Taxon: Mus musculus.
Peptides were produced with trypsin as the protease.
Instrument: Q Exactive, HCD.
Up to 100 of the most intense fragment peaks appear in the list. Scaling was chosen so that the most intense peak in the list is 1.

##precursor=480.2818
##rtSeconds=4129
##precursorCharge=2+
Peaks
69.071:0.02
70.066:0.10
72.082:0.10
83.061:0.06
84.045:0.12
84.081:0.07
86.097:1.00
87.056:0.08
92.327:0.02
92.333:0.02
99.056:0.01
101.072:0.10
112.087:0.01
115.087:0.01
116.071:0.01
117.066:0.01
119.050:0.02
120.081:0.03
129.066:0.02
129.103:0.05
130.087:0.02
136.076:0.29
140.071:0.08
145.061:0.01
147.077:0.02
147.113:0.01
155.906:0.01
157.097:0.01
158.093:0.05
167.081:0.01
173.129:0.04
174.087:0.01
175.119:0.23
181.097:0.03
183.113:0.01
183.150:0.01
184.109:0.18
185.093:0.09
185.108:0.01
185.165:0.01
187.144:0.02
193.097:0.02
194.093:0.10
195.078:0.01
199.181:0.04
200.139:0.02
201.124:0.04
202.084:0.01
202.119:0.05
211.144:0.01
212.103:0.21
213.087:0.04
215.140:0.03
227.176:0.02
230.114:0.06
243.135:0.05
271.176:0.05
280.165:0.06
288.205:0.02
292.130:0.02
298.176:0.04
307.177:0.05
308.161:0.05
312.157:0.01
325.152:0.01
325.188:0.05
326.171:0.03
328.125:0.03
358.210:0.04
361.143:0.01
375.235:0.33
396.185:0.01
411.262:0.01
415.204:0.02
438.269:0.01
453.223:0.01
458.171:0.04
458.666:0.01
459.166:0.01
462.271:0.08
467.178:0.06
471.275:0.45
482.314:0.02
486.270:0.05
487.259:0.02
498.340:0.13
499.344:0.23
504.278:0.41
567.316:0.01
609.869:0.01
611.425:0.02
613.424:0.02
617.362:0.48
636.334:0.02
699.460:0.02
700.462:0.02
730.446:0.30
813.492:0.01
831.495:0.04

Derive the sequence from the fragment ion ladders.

The precursor ion at m/z 480.2818 carries charge 2+, so its neutral mass is 958.549 Da.

y-ion series, C-terminus onward, starting at 19.018 (water plus a proton):
y1 175.119: +156.101 = R
y2 288.205: +113.086 = L/I
y3 375.235: +87.030 = S
y4 504.278: +129.043 = E
y5 617.362: +113.084 = L/I
y6 730.446: +113.084 = L/I
y7 831.495: +101.049 = T
Beyond the last y ion, up to the whole peptide (MH+): 128.06 = Q

The spectrum matches QTILESIR, whose calculated mass is 958.545 Da. The mass differences alone cannot distinguish L from I.

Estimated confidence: 0.99
Annotation: 86.097 is imm. L/I | 617.362 is y5+ | 471.275 is precursor-H2O++ | 504.278 is y4+ | 375.235 is y3+ | 730.446 is y6+ | 175.119 is y1+ | 212.103 is b2-H2O+ | 84.045 is imm. E-H2O | 101.072 is a1+ | 230.114 is b2+ | 158.093 is y1-NH3+ | 325.188 is b3-H2O+ | 486.270 is y4-H2O+ | 271.176 is y2-NH3+ | 202.119 is a2+ | 243.135 is int(LE) | 201.124 is int(SI) | 831.495 is y7+ | 173.129 is int(SI-CO) | 199.181 is int(IL-CO) | 358.210 is y3-NH3+ | 213.087 is b2-NH3+ | 215.140 is int(TI) | 326.171 is b3-NH3+ | 288.205 is y2+ | 227.176 is int(IL) | 187.144 is int(TI-CO) | 813.492 is y7-H2O+ | 112.087 is imm. R-NH3 | 438.269 is b4-H2O+ | 567.316 is b5-H2O+ | 183.113 is int(SI-H2O)